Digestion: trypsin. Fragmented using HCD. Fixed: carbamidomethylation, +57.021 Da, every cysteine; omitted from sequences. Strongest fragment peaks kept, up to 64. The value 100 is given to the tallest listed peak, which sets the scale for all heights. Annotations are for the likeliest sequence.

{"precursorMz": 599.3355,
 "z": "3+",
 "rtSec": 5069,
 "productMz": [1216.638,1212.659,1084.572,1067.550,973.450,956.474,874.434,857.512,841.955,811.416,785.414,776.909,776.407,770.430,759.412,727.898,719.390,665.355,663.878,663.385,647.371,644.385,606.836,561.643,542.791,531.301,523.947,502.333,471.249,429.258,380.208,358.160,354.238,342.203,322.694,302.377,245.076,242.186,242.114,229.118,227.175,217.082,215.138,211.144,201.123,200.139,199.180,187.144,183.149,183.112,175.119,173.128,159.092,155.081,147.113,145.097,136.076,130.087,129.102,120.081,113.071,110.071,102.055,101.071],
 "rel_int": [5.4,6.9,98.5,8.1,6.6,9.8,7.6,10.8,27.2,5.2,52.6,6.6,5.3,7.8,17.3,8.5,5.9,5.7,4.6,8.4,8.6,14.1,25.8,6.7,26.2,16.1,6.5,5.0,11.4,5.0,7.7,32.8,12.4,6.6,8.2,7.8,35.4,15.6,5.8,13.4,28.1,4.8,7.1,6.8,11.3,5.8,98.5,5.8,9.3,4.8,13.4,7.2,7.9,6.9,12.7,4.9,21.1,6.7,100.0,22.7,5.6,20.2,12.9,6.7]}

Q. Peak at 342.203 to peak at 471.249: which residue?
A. Measured gap 129.046 versus residue mass 129.043: a match to glutamate (E).

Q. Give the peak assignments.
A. 147.113 is y1, 531.301 is y4, 644.385 is y5, 322.694 is y5 2+, 759.412 is y6, 380.208 is y6 2+, 874.434 is y7, 1084.572 is y9, 542.791 is y9 2+, 1212.659 is y10, 606.836 is y10 2+, 663.385 is y11 2+, 727.898 is y12 2+, 785.414 is y13 2+, 523.947 is y13 3+, 841.955 is y14 2+, 561.643 is y14 3+, 227.175 is b2, 342.203 is b3, 471.249 is b4, 129.102 is y1-H2O, 130.087 is y1-NH3, 1067.550 is y9-NH3, 719.390 is y12-NH3 2+, 776.407 is y13-H2O 2+, 776.909 is y13-NH3 2+, 199.180 is a2, 183.149 is internal PL-CO, 201.123 is internal LD-CO, 211.144 is internal PL, 217.082 is internal DE-CO, 229.118 is internal LD, 242.186 is internal IK, 245.076 is internal DE, 358.160 is internal LDE, 102.055 is E immonium, 663.878 is y11 2+ M+1

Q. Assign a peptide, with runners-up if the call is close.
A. ILDEIKPLDDLNNRK
Match confidence: 0.99